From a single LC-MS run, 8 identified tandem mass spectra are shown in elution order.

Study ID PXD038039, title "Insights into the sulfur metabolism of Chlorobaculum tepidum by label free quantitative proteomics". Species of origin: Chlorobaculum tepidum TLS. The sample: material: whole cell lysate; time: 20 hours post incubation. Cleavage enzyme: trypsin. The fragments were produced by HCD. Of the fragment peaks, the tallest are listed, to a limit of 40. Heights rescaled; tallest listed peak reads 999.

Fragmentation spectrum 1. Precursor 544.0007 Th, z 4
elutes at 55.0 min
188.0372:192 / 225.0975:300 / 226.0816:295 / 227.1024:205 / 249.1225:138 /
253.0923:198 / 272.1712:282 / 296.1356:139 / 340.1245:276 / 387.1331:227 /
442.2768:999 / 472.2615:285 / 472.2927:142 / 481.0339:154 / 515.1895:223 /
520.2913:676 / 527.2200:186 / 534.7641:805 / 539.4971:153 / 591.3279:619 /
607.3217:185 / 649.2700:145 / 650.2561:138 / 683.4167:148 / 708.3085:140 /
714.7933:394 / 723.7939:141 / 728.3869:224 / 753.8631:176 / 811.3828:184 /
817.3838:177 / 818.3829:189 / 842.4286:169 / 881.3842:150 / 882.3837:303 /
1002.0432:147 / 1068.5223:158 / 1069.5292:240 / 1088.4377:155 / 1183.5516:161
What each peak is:
520.2913	y4
591.3279	y5
728.3869	y6
842.4286	y7
1068.5223	y9
534.7641	y9^2+
1183.5516	y10
753.8631	y13^2+
225.0975	b2-H2O
226.0816	b2-NH3
649.2700	b6-H2O
650.2561	b6-NH3
1088.4377	b10-NH3
714.7933	b13-NH3^2+
539.4971	p-H2O^4+
227.1024	internal PE
253.0923	internal HD
296.1356	internal TGH
340.1245	internal SHD
Proposed peptide: QNETGHVSHDPENHALMTR - 90%

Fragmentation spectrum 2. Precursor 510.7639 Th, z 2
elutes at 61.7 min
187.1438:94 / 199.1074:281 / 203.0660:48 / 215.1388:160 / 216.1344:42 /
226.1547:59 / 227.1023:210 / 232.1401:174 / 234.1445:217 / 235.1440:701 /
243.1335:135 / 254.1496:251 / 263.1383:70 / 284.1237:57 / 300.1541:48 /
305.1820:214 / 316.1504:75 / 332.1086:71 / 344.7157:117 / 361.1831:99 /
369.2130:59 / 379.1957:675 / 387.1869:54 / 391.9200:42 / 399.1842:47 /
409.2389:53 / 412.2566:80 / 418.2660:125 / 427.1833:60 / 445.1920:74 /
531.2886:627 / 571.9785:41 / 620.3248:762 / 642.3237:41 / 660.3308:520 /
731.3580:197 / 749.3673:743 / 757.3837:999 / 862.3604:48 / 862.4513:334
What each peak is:
234.1445	y2
305.1820	y3
418.2660	y4
620.3248	y6
749.3673	y7
862.4513	y8
216.1344	y2-H2O
731.3580	y7-H2O
254.1496	b3-H2O
300.1541	internal DIA
316.1504	internal SDI
332.1086	internal ESD
387.1869	internal SDIA
445.1920	internal LESD
Proposed peptide: GTLESDIASK - 99%
Likely interfering peptide: YVPEGIEGR/2 at m/z 510.26, with y2 232.1401, b2 263.1383, y3 361.1831, y5 531.2886, y6 660.3308, y7 757.3837

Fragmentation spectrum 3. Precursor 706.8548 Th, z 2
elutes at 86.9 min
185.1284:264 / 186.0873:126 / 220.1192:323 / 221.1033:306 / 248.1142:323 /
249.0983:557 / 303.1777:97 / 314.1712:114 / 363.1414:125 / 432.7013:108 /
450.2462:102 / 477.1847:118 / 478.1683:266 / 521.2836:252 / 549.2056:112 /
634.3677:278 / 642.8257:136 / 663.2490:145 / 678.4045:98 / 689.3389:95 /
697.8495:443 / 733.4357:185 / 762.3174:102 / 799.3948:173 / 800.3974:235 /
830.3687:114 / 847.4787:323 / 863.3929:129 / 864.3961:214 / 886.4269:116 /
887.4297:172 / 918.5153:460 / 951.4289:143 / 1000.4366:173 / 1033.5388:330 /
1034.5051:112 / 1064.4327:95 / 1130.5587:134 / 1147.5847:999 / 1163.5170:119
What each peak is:
303.1777	y3
450.2462	y4
521.2836	y5
634.3677	y6
733.4357	y7
847.4787	y8
918.5153	y9
1033.5388	y10
1147.5847	y11
642.8257	y12^2+
1130.5587	y11-NH3
248.1142	b2-H2O
249.0983	b2-NH3
363.1414	b3-NH3
477.1847	b4-H2O
478.1683	b4-NH3
549.2056	b5-NH3
663.2490	b6-NH3
762.3174	b7-NH3
697.8495	p-H2O^2+
185.1284	internal LA
186.0873	internal AN
Proposed peptide: QHNDANVLAFGAR - 99%

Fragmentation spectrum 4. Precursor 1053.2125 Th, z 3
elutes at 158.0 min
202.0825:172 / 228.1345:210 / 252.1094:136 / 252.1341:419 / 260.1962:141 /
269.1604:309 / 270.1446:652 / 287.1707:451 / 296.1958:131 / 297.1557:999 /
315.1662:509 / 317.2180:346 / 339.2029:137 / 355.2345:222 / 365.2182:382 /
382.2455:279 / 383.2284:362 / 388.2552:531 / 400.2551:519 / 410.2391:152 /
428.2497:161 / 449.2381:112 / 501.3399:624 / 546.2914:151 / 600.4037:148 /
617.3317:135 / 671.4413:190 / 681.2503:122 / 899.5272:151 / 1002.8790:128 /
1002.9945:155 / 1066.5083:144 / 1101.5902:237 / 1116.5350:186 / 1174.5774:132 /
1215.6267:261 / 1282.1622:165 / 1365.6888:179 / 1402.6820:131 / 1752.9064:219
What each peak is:
260.1962	y2
317.2180	y3
388.2552	y4
501.3399	y5
600.4037	y6
671.4413	y7
899.5272	y9
1101.5902	y11
1215.6267	y12
1174.5774	y22^2+
1365.6888	y26^2+
228.1345	b3
315.1662	b4
428.2497	b5
297.1557	b4-H2O
410.2391	b5-H2O
287.1707	a4
400.2551	a5
202.0825	internal NS
252.1094	internal HN
252.1341	internal PAT-H2O
270.1446	internal PAT
355.2345	internal AVLA
383.2284	internal LPAT
449.2381	internal ATLY
546.2914	internal PATLY
617.3317	internal PATLYA
Proposed peptide: LGGSLPATLYAQYAHNTALNSDNNAVLAGLK - 90%

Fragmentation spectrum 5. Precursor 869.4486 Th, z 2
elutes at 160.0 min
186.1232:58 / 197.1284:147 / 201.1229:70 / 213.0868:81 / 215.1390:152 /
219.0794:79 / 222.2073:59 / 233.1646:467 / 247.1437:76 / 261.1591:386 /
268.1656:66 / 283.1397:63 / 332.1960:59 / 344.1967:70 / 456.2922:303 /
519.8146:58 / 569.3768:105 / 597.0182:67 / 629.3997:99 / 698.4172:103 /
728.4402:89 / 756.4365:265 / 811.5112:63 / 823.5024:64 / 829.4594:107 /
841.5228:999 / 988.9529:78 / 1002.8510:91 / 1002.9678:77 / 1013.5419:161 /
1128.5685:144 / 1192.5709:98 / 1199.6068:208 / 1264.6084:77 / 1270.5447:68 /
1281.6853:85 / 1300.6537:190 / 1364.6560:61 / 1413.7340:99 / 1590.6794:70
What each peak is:
456.2922	y4
569.3768	y5
698.4172	y6
829.4594	y7
1192.5709	y10
1364.6560	y12
261.1591	b2
1013.5419	y9-CH4SO
1128.5685	y10-CH4SO
1199.6068	y11-CH4SO
1300.6537	y12-CH4SO
1413.7340	y13-CH4SO
233.1646	a2
Proposed peptide: IFLTADTM[Oxidation]MELPLAR - 95%

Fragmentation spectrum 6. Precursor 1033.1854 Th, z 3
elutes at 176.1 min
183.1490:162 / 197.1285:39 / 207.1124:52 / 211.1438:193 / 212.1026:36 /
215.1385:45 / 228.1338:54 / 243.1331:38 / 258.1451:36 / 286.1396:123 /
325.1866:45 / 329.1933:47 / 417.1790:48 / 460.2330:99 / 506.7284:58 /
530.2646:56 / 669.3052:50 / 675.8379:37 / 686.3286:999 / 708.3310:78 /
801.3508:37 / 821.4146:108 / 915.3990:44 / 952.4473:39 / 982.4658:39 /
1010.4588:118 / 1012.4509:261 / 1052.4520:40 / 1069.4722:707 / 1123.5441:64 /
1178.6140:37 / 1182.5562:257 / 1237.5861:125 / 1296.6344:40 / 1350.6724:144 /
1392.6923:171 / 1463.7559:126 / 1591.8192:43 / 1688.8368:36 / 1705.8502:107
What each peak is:
329.1933	y3
460.2330	y4
686.3286	y6
801.3508	y7
915.3990	y8
1012.4509	y9
506.7284	y9^2+
1069.4722	y10
1182.5562	y11
1392.6923	y13
286.1396	b3
417.1790	b4
530.2646	b5
1010.4588	b9
1123.5441	b10
1237.5861	b11
1350.6724	b12
675.8379	b12^2+
1463.7559	b13
1591.8192	b15
1705.8502	b16
669.3052	y6-NH3
1052.4520	y10-NH3
1688.8368	b16-NH3
258.1451	a3
982.4658	a9
183.1490	internal PL-CO
211.1438	internal PL
212.1026	internal NP
228.1338	internal IN
325.1866	internal NPL
Proposed peptide: GDIMLIDDHINLLGANPLIGPNDPEMGPR - 99%

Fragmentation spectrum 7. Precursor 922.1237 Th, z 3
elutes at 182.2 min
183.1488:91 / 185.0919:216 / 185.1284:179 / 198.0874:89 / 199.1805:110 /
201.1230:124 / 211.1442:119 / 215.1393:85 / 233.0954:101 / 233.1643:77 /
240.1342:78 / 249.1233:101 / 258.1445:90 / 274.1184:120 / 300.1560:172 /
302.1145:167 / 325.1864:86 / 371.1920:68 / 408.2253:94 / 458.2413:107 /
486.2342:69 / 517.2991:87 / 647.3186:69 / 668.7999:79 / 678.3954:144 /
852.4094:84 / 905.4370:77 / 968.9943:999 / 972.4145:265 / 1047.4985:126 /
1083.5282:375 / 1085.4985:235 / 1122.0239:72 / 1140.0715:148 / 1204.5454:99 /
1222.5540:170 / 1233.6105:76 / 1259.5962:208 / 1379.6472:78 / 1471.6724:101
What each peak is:
1259.5962	y9
1471.6724	y11
968.9943	y15^2+
1083.5282	y18^2+
1140.0715	y19^2+
185.1284	b2
300.1560	b3
486.2342	b4
458.2413	a4
678.3954	internal PLVRPD
Proposed peptide: AIDWLGGDPLVRPDWYELMQYAR - 90%

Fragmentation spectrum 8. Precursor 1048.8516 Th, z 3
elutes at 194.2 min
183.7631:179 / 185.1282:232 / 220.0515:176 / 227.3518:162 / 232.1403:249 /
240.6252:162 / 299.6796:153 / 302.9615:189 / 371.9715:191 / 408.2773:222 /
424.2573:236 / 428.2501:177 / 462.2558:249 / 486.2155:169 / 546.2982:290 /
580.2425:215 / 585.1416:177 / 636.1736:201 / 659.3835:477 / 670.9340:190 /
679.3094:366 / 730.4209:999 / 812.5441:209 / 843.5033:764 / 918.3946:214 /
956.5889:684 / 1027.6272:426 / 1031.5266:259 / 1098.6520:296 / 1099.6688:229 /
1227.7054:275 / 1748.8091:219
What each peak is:
232.1403	y2
546.2982	y5
659.3835	y6
730.4209	y7
843.5033	y8
956.5889	y9
1027.6272	y10
1227.7054	y12
580.2425	b5
679.3094	b6
918.3946	b9-NH3
185.1282	internal AL
428.2501	internal LNVT
Proposed peptide: LYGMDVANASM[Oxidation]YDGASALAEAALIALNVTGR - 90%